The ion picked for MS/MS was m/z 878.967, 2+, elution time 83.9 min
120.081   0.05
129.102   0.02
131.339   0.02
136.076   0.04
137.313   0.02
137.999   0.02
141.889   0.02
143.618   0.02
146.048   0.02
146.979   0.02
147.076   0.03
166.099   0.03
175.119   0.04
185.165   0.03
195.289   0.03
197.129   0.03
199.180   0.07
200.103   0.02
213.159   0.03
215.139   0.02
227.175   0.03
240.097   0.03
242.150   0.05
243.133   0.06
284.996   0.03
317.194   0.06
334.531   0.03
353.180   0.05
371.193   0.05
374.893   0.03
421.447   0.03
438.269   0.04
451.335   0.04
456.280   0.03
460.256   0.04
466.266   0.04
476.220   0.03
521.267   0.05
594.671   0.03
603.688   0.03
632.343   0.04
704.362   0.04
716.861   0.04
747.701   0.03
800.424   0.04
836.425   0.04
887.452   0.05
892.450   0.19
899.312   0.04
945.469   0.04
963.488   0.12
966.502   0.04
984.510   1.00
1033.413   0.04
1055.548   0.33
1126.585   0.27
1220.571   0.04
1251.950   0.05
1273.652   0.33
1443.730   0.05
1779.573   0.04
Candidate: ELAGLFAAPSPASLDAAR
Confidence in the match: 0.99
Formula: C78H125N21O25
Theoretical neutral mass: 1755.9155 Da
Matched intensity: 59%
Bond coverage: 10 of 17
Protein match: Co-chaperone protein HscB homolog (hscB, A0A2K8UEV5)
Residues: 137-154
Taxon: Candidatus Thiodictyon
Observed mass: 1755.919 Da
Identified fragments:
120.081 → imm(F)
175.119 → y1
215.139 → a2
242.150 → LAG internal
243.133 → b2
317.194 → y3
353.180 → b4-H2O
371.193 → b4
466.266 → b5-H2O
800.424 → y8
887.452 → y9
966.502 → y10-H2O
984.510 → y10
1055.548 → y11
1126.585 → y12
1273.652 → y13

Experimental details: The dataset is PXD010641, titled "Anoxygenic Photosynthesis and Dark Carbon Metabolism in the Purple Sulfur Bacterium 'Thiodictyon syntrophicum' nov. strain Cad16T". Sample source (organism): Candidatus Thiodictyon syntrophicum str. Cad16. Experimental condition: strain: Cad16T; genome: GCA_002813775.1; material: cells from in situ dialysis bag culture; medium: autotrophic Pfennig's medium II; setting: Lake Cadagno chemocline, in situ. Proteins were proteolysed with trypsin. Which instrument and fragmentation? Q Exactive and HCD.